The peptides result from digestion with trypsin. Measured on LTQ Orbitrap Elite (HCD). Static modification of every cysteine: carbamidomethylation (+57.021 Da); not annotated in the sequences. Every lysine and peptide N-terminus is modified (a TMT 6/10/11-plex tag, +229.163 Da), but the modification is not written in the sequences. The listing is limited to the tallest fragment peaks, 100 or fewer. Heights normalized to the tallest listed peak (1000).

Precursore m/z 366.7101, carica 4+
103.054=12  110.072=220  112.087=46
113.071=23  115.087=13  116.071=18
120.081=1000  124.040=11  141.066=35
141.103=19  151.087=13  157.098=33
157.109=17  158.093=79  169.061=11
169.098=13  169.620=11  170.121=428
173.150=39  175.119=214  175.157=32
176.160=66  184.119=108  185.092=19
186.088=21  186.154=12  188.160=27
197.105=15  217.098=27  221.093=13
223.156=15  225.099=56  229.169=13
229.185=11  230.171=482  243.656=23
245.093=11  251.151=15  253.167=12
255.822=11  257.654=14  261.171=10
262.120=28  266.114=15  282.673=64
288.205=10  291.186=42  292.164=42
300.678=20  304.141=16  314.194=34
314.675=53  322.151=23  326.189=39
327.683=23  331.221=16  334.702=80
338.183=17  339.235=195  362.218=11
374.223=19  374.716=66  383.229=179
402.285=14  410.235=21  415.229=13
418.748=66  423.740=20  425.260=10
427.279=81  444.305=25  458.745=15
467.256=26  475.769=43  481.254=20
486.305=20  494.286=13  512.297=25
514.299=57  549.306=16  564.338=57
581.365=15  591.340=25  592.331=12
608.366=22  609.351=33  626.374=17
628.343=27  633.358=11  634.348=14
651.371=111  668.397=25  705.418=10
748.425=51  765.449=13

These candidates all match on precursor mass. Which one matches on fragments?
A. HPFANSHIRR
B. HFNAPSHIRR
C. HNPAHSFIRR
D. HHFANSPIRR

Chosen: B (HFNAPSHIRR).

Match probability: 99%
Peak annotations:
mz,ion
110.072,Imm-H
112.087,Imm-R-NH3
120.081,Imm-F
141.103,AP-CO internal
157.098,PS-CO internal
157.109,y(1)-H2O+
158.093,y(1)-NH3+
169.098,AP internal
175.119,y(1)+
184.119,b(1)++
185.092,PS internal
186.088,NA internal
197.105,SH-CO internal
223.156,HI-CO internal
225.099,SH internal
230.171,tag ion
251.151,HI internal
255.822,y(6)+++
257.654,b(2)++
262.120,FN internal
282.673,y(4)-NH3++
291.186,y(4)++
304.141,PSH-H2O internal
314.194,y(2)-NH3+
314.675,b(3)++
322.151,PSH internal
326.189,y(5)-NH3++
331.221,y(2)+
334.702,y(5)++
338.183,SHI internal
339.235,a(1)+
374.223,y(6)-H2O++
374.716,y(6)-NH3++
383.229,y(6)++
410.235,y(7)-NH3++
418.748,y(7)++
427.279,y(3)-NH3+
444.305,y(3)+
467.256,y(8)-NH3++
475.769,y(8)++
486.305,a(2)+
494.286,SHIR internal
514.299,b(2)+
549.306,y(9)++
564.338,y(4)-NH3+
581.365,y(4)+
591.340,PSHIR internal
628.343,b(3)+
651.371,y(5)-NH3+
668.397,y(5)+
748.425,y(6)-NH3+
765.449,y(6)+